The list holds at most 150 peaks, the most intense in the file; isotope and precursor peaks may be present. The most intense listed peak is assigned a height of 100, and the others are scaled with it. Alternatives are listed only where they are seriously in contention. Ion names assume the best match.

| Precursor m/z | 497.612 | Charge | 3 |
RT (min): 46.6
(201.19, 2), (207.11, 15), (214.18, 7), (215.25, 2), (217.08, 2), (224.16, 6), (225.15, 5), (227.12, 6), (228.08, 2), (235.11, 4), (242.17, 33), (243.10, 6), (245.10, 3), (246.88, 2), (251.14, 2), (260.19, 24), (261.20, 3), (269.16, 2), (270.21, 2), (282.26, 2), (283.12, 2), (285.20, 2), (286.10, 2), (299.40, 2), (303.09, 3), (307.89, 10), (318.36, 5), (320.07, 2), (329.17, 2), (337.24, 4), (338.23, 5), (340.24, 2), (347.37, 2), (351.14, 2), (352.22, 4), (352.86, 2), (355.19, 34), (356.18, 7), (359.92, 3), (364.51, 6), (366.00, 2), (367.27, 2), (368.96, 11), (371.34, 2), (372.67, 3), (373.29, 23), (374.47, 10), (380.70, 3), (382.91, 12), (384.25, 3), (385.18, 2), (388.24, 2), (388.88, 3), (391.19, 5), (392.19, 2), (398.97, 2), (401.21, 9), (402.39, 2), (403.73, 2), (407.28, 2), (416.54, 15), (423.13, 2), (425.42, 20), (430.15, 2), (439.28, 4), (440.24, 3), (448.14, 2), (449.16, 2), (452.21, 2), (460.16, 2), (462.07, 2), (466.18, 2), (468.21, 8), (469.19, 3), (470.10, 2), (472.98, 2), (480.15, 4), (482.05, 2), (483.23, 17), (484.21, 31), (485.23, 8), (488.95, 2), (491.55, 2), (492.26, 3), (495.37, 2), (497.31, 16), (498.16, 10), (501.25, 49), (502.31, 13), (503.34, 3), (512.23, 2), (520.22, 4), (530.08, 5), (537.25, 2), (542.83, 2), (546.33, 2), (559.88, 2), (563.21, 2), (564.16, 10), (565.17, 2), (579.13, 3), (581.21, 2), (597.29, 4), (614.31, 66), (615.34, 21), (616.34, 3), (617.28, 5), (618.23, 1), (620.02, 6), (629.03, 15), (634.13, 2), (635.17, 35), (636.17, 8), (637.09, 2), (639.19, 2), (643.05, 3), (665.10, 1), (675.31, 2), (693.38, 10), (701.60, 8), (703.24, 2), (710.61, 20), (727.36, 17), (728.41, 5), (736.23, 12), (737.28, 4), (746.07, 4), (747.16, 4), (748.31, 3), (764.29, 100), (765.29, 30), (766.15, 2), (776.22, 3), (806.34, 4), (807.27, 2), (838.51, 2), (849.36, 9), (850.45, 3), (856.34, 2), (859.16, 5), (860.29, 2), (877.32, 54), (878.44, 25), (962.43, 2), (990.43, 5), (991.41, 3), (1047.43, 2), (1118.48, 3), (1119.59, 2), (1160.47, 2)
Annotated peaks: 207.11 [a2], 235.11 [b2], 242.17 [y2-H2O], 260.19 [y2], 307.89 [y5++], 355.19 [y3-H2O], 373.29 [y3], 382.91 [b6++], 391.19 [b3], 483.23 [y4-H2O], 484.21 [y4-NH3], 485.23 [y4-NH3 iso1], 501.25 [y4], 502.31 [y4 iso1], 520.22 [b4], 597.29 [y5-NH3], 614.31 [y5], 615.34 [y5 iso1], 629.03 [y10++], 635.17 [b5], 636.17 [b5 iso1], 710.61 [y11++], 727.36 [y6], 728.41 [y6 iso1], 764.29 [b6], 765.29 [b6 iso1], 877.32 [b7], 878.44 [b7 iso1], 990.43 [b8], 991.41 [b8 iso1], 1118.48 [b9], 1119.59 [b9 iso1]
Putative peptide: AYREDELIQLLK
Estimated probability: 0.99
Theoretical neutral mass: 1489.8140 Da | Matched intensity: 62% | Backbone bonds with an ion: 10 of 11 | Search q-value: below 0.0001 | Measured neutral mass: 1489.814 Da | Order taken from the database: L11-K12

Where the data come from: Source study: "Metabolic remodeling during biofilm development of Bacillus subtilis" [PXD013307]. Sample source (organism): Bacillus subtilis subsp. subtilis NCIB 3610 = ATCC 6051 = DSM 10. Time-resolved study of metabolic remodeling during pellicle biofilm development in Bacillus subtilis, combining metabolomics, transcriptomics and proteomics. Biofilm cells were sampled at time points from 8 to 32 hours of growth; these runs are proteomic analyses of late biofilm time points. The sample: strain: NCIB 3610; material: pellicle biofilm cells; time: 32 h. Digestion of the proteins employed trypsin. The method of fragmentation was HCD. The fragment scans are low resolution (about ±0.5 m/z).